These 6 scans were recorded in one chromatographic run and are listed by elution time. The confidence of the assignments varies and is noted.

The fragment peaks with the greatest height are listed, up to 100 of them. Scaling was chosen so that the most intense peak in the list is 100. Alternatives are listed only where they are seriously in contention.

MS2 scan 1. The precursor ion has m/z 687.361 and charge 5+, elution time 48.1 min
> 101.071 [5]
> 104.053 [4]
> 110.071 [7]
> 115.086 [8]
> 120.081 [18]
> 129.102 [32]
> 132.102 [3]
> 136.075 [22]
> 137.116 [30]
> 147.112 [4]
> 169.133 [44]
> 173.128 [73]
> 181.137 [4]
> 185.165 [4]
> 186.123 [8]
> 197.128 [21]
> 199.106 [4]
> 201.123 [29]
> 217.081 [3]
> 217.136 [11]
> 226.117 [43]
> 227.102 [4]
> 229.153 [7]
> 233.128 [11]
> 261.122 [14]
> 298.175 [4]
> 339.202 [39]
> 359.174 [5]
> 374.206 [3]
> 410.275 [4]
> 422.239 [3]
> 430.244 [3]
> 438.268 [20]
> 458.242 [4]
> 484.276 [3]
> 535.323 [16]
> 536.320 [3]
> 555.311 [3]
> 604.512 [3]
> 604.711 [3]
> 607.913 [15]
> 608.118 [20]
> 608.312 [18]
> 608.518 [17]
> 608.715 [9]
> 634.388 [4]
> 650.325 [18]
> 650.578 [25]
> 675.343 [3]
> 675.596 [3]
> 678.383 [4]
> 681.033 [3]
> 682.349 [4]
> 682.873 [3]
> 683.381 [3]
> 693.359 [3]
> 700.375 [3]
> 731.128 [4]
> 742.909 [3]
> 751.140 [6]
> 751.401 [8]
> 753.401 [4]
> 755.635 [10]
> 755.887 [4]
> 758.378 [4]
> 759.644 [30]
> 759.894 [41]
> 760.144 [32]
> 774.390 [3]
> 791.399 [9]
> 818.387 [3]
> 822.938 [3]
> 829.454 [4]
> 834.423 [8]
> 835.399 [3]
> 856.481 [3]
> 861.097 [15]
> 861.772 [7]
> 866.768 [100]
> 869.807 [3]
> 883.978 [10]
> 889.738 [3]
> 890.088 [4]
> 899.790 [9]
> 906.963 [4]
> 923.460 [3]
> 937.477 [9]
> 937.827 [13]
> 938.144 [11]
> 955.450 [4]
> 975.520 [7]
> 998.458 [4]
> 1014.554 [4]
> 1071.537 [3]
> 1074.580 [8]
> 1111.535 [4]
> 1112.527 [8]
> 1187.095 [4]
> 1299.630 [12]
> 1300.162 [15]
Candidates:
1) SLPVPQ(deam)LVPETEDEKKRFEEGKGRYLQMK, low, 50%
2) SLPVPQLVPETEDEKKRFEEGKGRYLQ(deam)MK, very low, 20%
3) SLPVPQLVPETEDEKKRFEEGKGRYLQMK picked at isotope +1, very low, 15%
Species: Homo sapiens
Fragment ions under the best match: 101.071 is Imm-Q, 104.053 is Imm-M, 120.081 is Imm-F, 129.102 is y1-H2O, 136.075 is Imm-Y, 147.112 is y1, 173.128 is a2, 201.123 is b2, 261.122 is y2-NH3, 298.175 is b3, 682.349 is y5, 791.399 is y19^3+, 834.423 is y20^3+, 866.768 is y21^3+, 899.790 is y22^3+, 937.477 is y23^3+, 1299.630 is y21^2+

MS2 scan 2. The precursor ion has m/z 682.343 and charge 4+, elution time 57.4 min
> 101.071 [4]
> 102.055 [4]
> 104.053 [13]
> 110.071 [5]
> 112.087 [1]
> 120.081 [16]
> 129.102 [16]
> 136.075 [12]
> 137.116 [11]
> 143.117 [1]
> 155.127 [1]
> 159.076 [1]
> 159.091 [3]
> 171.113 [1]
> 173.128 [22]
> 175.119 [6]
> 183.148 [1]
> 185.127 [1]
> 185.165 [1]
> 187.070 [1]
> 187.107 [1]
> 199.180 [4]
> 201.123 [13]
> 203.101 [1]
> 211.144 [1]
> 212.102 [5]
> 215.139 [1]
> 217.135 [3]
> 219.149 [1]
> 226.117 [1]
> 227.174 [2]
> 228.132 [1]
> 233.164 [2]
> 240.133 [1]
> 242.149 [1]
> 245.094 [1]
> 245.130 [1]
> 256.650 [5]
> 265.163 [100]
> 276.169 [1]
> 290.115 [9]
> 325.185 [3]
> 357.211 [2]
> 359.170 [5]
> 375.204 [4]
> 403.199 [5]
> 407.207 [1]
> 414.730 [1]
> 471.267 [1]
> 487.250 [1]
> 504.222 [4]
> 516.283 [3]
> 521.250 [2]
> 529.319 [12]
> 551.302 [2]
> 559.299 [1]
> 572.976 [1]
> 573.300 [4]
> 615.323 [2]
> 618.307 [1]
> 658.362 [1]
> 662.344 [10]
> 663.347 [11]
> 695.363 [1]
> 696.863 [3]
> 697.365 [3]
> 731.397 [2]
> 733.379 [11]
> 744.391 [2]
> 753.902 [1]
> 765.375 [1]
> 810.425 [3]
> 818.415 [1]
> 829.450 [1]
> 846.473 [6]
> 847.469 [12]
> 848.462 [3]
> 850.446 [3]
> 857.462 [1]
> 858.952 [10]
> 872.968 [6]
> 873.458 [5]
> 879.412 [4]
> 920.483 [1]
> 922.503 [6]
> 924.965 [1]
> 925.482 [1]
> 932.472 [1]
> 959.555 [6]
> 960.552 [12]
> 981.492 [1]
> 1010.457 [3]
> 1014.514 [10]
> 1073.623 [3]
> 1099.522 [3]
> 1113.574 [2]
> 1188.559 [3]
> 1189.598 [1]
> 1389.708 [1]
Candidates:
1) KFMNPFNMPNLYQKLESDPRTR, very high, 99%
Species: Homo sapiens
Fragment ions: 101.071 is Imm-Q, 102.055 is Imm-E, 104.053 is Imm-M, 112.087 is Imm-R-NH3, 120.081 is Imm-F, 136.075 is Imm-Y, 175.119 is y1, 212.102 is int. NP, 217.135 is int. PF-CO, 228.132 is int. NL, 245.130 is int. PF, 256.650 is y4-NH3^2+, 265.163 is y4^2+, 276.169 is b2, 325.185 is int. PNL, 359.170 is int. NPF, 407.207 is b3, 487.250 is y8^2+, 504.222 is b4-NH3, 521.250 is b4, 529.319 is y4, 551.302 is y9^2+, 572.976 is y14^3+, 615.323 is y10^2+, 618.307 is b5, 696.863 is y11^2+, 697.365 is y11^2+ M+1, 744.391 is y12-H2O^2+, 765.375 is b6, 810.425 is y13^2+, 850.446 is y14-NH3^2+, 858.952 is y14^2+, 879.412 is b7, 924.965 is b15-H2O^2+, 981.492 is y16^2+, 1010.457 is b8, 1099.522 is b18^2+

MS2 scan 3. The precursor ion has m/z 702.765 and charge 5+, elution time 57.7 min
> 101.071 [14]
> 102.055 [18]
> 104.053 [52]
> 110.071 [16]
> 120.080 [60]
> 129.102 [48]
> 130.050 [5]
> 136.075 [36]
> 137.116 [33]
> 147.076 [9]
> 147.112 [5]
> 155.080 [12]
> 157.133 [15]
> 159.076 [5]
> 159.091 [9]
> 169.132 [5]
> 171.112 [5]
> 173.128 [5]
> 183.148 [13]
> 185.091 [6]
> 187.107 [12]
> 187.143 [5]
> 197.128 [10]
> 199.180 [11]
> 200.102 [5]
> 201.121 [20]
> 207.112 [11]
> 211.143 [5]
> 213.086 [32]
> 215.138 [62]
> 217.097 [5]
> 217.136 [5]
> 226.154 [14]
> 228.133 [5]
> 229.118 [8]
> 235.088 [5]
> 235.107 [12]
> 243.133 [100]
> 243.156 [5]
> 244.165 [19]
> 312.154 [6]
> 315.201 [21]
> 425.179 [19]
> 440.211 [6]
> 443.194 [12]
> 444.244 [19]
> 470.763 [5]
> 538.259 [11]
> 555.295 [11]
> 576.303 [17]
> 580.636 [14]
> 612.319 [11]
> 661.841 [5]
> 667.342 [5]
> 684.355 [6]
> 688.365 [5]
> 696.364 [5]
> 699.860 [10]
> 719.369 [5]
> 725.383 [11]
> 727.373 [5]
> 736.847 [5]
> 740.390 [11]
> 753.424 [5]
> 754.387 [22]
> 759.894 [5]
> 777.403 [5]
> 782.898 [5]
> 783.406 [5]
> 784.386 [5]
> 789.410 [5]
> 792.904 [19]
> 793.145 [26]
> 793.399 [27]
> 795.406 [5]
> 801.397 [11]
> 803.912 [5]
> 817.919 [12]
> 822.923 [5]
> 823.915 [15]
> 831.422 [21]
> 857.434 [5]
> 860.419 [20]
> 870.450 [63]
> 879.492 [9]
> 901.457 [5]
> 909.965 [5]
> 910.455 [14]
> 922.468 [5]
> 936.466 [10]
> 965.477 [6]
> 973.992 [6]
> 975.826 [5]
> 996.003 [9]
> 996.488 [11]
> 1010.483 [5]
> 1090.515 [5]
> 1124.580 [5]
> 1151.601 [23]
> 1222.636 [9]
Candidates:
1) LEVPDMNIRGPKVDVNAPDVQAPDWHLKMPK, high, 90%
Species: Homo sapiens
Fragment ions: 101.071 is Imm-Q, 102.055 is Imm-E, 104.053 is Imm-M, 110.071 is Imm-H, 129.102 is y1-H2O, 147.112 is y1, 159.091 is Imm-W, 215.138 is a2, 226.154 is y2-H2O, 243.133 is b2, 244.165 is y2, 312.154 is int. VPD, 440.211 is int. PDVQ, 443.194 is int. VPDM, 555.295 is b15^3+, 576.303 is y9^2+, 667.342 is b12-NH3^2+, 725.383 is y12^2+, 777.403 is int. PDWHLK, 831.422 is y14^2+, 965.477 is b26^3+, 1151.601 is y9

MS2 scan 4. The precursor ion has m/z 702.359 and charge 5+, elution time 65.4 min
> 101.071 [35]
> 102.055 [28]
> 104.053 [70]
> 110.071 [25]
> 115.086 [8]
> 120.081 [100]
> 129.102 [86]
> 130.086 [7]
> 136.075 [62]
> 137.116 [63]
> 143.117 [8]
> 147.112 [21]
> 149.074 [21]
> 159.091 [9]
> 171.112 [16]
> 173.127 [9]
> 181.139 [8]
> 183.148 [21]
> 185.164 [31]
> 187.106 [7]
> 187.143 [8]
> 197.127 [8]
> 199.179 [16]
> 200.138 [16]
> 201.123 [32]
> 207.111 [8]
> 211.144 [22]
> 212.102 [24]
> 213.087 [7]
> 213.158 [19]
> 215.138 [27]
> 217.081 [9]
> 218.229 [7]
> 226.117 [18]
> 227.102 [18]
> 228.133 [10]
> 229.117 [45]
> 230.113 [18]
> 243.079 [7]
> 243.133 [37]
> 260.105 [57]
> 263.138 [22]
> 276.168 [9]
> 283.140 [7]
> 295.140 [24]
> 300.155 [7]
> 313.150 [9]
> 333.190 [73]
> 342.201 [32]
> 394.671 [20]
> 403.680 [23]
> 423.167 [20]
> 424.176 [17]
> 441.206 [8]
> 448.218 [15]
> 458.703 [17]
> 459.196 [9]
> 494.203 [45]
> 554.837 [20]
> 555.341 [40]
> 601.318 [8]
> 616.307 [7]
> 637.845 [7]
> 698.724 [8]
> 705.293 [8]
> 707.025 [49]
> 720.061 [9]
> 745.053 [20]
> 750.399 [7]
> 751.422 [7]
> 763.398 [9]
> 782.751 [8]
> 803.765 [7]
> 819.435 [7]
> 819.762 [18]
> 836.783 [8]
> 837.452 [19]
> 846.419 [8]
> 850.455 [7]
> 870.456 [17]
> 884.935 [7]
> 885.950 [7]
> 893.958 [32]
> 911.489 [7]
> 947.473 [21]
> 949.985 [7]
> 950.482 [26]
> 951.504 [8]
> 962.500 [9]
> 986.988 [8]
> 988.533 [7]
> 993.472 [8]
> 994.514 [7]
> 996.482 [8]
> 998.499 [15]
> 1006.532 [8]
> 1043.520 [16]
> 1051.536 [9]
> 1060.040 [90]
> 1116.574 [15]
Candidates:
1) MQYAPNTQVEILPQGHESPIFKQFFKDWK picked at isotope +1, high, 90%
Species: Homo sapiens
Fragment ions: 101.071 is Imm-Q, 102.055 is Imm-E, 104.053 is Imm-M, 110.071 is Imm-H, 120.081 is Imm-F, 129.102 is y1-H2O, 130.086 is y1-NH3, 136.075 is Imm-Y, 147.112 is y1, 159.091 is Imm-W, 243.079 is b2-NH3, 260.105 is b2, 283.140 is int. APN, 295.140 is int. PNT-H2O, 313.150 is int. PNT, 333.190 is y2, 342.201 is int. VEI, 423.167 is b3, 441.206 is int. PNTQ, 448.218 is y3, 494.203 is b4, 705.293 is b6, 707.025 is y17^3+, 850.455 is y13^2+, 870.456 is y6, 947.473 is y15^2+, 998.499 is y7, 1051.536 is y17-NH3^2+, 1060.040 is y17^2+, 1116.574 is y18^2+

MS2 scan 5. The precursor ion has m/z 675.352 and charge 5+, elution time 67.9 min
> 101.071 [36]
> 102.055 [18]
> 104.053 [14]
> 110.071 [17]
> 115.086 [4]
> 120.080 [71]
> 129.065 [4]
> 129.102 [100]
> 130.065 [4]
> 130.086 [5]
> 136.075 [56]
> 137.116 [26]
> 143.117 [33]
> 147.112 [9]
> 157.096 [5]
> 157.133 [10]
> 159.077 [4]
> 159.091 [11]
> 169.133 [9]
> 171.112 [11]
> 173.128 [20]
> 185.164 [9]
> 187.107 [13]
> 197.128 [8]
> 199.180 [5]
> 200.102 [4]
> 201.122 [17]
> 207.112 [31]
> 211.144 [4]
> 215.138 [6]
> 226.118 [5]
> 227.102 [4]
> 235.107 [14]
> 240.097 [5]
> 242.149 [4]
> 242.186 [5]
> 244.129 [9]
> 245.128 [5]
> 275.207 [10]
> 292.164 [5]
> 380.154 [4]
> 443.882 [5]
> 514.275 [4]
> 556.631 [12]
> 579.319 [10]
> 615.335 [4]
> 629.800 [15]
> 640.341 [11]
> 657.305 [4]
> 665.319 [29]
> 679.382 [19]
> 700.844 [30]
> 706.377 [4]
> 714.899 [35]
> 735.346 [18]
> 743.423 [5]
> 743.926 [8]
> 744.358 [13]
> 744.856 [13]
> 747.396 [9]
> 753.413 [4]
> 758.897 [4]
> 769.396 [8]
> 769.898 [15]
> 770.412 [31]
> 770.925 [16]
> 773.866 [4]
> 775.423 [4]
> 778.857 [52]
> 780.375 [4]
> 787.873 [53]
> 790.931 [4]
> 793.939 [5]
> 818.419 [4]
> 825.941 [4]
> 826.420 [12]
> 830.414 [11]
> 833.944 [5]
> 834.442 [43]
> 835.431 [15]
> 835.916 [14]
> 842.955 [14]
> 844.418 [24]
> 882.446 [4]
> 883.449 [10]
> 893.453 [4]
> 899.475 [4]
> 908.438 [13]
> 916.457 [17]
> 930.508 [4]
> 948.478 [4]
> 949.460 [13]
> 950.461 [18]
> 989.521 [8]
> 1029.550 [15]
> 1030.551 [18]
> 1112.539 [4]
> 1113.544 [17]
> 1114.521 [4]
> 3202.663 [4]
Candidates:
1) KDSETGENIRQAASSLQQASLKLFEMAYKK picked at isotope +1, high, 90%
Species: Homo sapiens
Fragment ions: 101.071 is Imm-Q, 102.055 is Imm-E, 104.053 is Imm-M, 120.080 is Imm-F, 129.102 is y1-H2O, 130.086 is y1-NH3, 136.075 is Imm-Y, 147.112 is y1, 159.077 is int. TG, 173.128 is int. SL-CO, 200.102 is int. QA, 201.122 is int. SL, 207.112 is int. AY-CO, 226.118 is b2-H2O, 227.102 is b2-NH3, 235.107 is int. AY, 242.149 is int. LQ, 242.186 is int. LK, 244.129 is b2, 275.207 is y2, 292.164 is int. YK, 443.882 is b12^3+, 579.319 is y9^2+, 629.800 is b11^2+, 640.341 is y5, 665.319 is b12^2+, 679.382 is y11^2+, 700.844 is b13^2+, 706.377 is y12-NH3^2+, 714.899 is y12^2+, 735.346 is b14-H2O^2+, 744.358 is b14^2+, 744.856 is b14^2+ M+1, 769.396 is y6, 770.412 is y13-NH3^2+, 778.857 is b15-H2O^2+, 787.873 is b15^2+, 833.944 is y14-H2O^2+, 834.442 is y14-NH3^2+, 835.916 is b16-NH3^2+, 842.955 is y14^2+, 844.418 is b16^2+, 908.438 is b17^2+, 916.457 is y7, 1029.550 is y8, 1030.551 is y8 M+1, 1112.539 is b10-H2O, 1113.544 is b10-H2O M+1

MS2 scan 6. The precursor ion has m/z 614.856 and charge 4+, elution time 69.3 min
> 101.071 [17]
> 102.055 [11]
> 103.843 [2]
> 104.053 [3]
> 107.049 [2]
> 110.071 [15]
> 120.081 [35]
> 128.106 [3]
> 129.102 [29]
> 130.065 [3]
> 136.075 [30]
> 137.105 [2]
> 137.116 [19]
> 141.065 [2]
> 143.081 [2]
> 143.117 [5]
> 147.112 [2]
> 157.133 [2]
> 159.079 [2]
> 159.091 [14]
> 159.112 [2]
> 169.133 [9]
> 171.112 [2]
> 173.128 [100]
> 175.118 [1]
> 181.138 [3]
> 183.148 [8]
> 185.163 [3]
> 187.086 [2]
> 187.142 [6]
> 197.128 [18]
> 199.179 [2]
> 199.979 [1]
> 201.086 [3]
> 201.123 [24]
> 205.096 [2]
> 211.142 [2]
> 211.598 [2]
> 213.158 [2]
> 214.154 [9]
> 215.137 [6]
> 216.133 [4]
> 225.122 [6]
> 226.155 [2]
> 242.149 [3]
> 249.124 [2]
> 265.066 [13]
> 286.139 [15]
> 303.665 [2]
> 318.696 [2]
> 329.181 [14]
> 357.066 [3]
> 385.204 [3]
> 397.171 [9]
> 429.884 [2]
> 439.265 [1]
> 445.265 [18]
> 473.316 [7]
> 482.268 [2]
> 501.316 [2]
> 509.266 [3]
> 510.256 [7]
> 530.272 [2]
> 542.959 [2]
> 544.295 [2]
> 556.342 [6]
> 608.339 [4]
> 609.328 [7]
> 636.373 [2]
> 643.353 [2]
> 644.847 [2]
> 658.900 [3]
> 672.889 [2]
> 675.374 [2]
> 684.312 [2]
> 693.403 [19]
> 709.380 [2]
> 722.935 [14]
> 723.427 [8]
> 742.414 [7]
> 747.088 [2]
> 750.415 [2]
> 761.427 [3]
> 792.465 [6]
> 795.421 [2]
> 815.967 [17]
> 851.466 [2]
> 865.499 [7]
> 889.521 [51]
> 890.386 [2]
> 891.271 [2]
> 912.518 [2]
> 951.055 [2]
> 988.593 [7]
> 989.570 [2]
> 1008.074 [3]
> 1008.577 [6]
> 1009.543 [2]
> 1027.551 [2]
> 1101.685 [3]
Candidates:
1) SIQLDGLVWGASKLVPVGYGIRK, very high, 99%
Species: Homo sapiens
Fragment ions: 101.071 is Imm-Q, 129.102 is y1-H2O, 136.075 is Imm-Y, 143.117 is int. GL-CO, 147.112 is y1, 159.091 is Imm-W, 169.133 is int. VP-CO, 171.112 is int. GL, 173.128 is a2, 185.163 is int. LV-CO, 197.128 is int. VP, 201.123 is b2, 213.158 is int. LV, 214.154 is int. IQ-CO, 216.133 is int. SK, 242.149 is int. IQ, 286.139 is int. LDG, 318.696 is y5^2+, 329.181 is b3, 385.204 is int. DGLV, 445.265 is y8^2+, 473.316 is y4, 636.373 is y5, 658.900 is y12^2+, 693.403 is y6, 709.380 is b7-H2O, 722.935 is y14^2+, 792.465 is y7, 815.967 is y15^2+, 865.499 is y16^2+, 889.521 is y8, 988.593 is y9, 1008.074 is y19^2+, 1008.577 is y19^2+ M+1, 1101.685 is y10

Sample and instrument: Species of origin: Homo sapiens. Sample details: material: cell lysate; method: SILAC, Q Exactive; silac pair: MCF-10A vs MCF-7. Digestion of the proteins employed trypsin. Peptide fragmentation: HCD.